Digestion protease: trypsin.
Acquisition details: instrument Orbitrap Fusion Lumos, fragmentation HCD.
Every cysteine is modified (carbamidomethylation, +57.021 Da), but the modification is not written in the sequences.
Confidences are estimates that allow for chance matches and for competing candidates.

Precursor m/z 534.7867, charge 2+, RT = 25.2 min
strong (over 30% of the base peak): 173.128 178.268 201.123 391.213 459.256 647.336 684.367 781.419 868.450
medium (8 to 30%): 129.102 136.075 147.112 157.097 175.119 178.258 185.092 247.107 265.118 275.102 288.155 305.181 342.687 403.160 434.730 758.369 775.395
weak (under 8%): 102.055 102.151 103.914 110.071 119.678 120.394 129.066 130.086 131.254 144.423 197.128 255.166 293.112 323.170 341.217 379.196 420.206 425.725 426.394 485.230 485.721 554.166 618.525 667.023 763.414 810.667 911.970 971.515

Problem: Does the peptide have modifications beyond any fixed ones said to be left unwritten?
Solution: Modifications to report: none.

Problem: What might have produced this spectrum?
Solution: SLSPPQPQSK, 0.99

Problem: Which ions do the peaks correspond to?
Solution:
m/z 129.102: y(1)-H2O
m/z 130.086: y(1)-NH3
m/z 147.112: y(1)
m/z 157.097: int SP-CO
m/z 173.128: a(2)
m/z 185.092: int SP
m/z 201.123: b(2)
m/z 288.155: b(3)
m/z 323.170: int PPQ
m/z 342.687: y(6) 2+
m/z 391.213: y(7) 2+
m/z 425.725: y(8)-H2O 2+
m/z 434.730: y(8) 2+
m/z 459.256: y(4)
m/z 684.367: y(6)
m/z 763.414: y(7)-H2O
m/z 781.419: y(7)
m/z 868.450: y(8)
Probably mixed in: EYQLNDSAK [z=2] - b(2) 293.112, y(3) 305.181, y(4) 420.206, y(6) 647.336, y(7) 775.395